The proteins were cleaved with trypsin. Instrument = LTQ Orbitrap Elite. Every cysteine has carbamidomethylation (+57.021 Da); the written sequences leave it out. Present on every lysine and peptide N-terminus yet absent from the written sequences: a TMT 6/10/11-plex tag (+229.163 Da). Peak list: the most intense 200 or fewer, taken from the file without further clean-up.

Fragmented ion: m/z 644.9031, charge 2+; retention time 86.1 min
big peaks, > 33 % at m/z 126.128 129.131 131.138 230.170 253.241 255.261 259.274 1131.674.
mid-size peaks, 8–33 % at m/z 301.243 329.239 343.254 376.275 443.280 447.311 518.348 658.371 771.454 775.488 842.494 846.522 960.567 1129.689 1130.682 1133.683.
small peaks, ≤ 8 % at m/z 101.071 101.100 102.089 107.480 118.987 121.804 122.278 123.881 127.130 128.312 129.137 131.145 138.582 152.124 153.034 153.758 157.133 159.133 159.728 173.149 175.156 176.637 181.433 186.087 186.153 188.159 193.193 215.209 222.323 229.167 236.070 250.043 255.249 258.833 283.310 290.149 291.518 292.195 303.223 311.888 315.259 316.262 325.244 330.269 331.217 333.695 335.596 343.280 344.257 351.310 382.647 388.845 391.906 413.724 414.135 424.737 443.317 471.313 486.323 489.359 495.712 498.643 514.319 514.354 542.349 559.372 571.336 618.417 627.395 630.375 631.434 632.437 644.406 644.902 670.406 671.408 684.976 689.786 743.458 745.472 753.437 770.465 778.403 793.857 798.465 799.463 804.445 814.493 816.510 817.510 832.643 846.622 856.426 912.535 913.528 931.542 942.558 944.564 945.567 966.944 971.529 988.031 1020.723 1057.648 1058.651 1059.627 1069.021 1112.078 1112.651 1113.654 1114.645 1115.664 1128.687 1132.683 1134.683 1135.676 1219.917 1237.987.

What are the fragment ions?
reporter ion 126.128, reporter ion 127.130, reporter ion 129.131, reporter ion 129.137, reporter ion 131.138, reporter ion 131.145, intact tag 230.170, a1 301.243, b1 329.239, y1 376.275, b2 443.280, y2 447.311, a3 486.323, b3 514.319, y3 518.348, b4 571.336, a5 630.375, y4 631.434, y4 isotope 632.437, parent(2+) 644.902, b5 658.371, a6 743.458, b6-H2O 753.437, b6 771.454, y6 775.488, a7 814.493, b7 842.494, y7 846.522, b8 913.528, y8-H2O 942.558, y8 960.567

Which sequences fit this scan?
VNAGSLAAK
Confidence: very strong

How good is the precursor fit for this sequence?
Compared with the calculated m/z (644.9031), the error amounts to 0.0 ppm.